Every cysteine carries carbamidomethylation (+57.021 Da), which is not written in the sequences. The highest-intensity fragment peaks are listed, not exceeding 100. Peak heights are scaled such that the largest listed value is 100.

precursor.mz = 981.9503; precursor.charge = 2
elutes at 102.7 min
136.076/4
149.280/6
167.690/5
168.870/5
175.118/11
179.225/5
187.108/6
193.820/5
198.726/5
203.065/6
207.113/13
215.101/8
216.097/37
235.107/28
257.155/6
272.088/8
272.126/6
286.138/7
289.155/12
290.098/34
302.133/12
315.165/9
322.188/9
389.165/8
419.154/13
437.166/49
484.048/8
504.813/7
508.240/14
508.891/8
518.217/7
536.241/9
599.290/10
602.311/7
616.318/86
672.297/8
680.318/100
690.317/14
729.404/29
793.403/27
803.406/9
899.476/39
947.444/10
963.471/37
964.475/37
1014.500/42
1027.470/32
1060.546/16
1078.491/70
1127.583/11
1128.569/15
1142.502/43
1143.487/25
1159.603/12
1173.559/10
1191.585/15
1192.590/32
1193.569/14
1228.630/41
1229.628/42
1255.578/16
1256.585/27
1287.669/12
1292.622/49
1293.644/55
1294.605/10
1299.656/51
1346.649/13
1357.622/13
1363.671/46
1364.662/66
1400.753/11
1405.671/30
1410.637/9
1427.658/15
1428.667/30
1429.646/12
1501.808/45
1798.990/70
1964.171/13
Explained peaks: 175.118 -> y1 | 207.113 -> a2 | 235.107 -> b2 | 272.088 -> internal-SSD-18 | 286.138 -> internal-DVA | 290.098 -> internal-SSD | 302.133 -> internal-SDV | 322.188 -> y2 | 389.165 -> internal-SSDV | 419.154 -> b4-18 | 437.166 -> b4 | 616.318 -> y5-64 | 680.318 -> y5 | 729.404 -> y6-64 | 793.403 -> y6 | 963.471 -> y8-64 | 964.475 -> y8-64 13C | 1027.470 -> y8 | 1078.491 -> y9-64 | 1142.502 -> y9 | 1191.585 -> y10-64 | 1255.578 -> y10 | 1292.622 -> y11-64 | 1363.671 -> y12-64 | 1364.662 -> y12-64 13C | 1410.637 -> y12-17 | 1427.658 -> y12
Peptide candidates:
#1 FSSDVATIDSM(ox)LPM(ox)NFR (0.99)
Modifications: oxidation on M11 and oxidation on M14
Elemental formula: C84H131N21O29S2
Theoretical neutral mass: 1961.8863 Da
Precursor error: -0.1 ppm
Matched intensity: 48%
Cleavages seen: 10 of 16
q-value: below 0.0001
Observed mass: 1961.886 Da
Residues the ladder does not order: F1-S2, S3-D4, A6-T7, S10-M11, P13-N15

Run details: In terms of species, the sample is from Mytilus edulis. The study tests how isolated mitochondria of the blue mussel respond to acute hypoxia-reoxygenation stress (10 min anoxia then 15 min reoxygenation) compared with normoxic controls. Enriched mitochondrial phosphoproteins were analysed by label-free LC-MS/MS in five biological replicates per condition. Sample conditions: material: digestive gland mitochondria; extract: phosphoprotein enrichment; treatment: normoxic control. Protein digestion was performed with trypsin. Acquisition was done on Q Exactive.